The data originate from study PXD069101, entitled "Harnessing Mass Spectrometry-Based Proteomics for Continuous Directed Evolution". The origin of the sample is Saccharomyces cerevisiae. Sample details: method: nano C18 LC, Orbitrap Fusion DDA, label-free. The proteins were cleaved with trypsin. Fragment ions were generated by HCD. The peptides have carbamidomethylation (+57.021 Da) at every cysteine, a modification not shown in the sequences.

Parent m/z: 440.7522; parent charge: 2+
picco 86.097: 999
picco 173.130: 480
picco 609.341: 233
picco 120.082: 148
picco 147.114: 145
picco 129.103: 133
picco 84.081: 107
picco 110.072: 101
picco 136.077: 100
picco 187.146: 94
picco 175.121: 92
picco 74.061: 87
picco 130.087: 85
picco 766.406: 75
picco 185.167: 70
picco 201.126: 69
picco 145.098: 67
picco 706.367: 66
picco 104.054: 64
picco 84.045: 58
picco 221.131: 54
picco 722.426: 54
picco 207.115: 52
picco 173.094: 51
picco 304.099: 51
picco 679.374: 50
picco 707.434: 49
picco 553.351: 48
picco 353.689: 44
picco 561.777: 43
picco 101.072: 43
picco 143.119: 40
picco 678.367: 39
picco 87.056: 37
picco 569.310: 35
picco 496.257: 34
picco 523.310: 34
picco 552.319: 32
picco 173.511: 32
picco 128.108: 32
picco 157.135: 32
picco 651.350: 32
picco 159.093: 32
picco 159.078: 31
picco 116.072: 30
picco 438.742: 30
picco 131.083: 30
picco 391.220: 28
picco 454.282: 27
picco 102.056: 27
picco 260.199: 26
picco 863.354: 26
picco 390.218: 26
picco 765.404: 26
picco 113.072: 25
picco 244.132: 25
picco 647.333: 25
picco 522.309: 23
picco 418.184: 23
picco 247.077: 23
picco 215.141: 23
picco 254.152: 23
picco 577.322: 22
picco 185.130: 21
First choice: SALYSALR (uncertain) or GTIGITYR (outside chance)
More than one peptide fits the precursor and some of the fragments.
Observed mass: 879.490 Da
Peak labels for the first candidate: 86.097 is immonium L/I, 609.341 is y5, 136.077 is immonium Y, 175.121 is y1, 722.426 is y6, 159.078 is b2, 131.083 is a2, 254.152 is b3-18